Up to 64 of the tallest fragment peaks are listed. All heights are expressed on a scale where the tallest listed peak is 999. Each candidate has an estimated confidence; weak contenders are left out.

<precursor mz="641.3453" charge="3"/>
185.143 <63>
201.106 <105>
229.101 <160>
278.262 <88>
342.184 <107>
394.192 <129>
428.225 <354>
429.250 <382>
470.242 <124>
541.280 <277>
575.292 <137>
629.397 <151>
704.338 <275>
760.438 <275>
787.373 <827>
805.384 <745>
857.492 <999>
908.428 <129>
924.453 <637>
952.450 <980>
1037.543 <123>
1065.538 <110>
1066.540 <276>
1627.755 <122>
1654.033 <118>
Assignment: (cam)-RVDFETFLPMLQAVAK [0.75]
Measured neutral mass: 1921.014 Da
Interpreted peaks:
  201.106 int PM-CO
  229.101 int PM
  342.184 int LPM
  394.192 b6-H2O++
  428.225 b3
  429.250 y8++
  470.242 int PMLQ
  541.280 int PMLQA
  575.292 b4
  629.397 y6
  704.338 b5
  760.438 y7
  787.373 b6-H2O
  805.384 b6
  857.492 y8
  924.453 a7
  952.450 b7
  1037.543 a8
  1065.538 b8

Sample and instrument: Source organism: Mus musculus. Sample details: material: soleus muscle fiber sarcoplasm, laser-microdissected; extract: tryptic digest. Proteins were digested with trypsin. Acquisition was done on Q Exactive.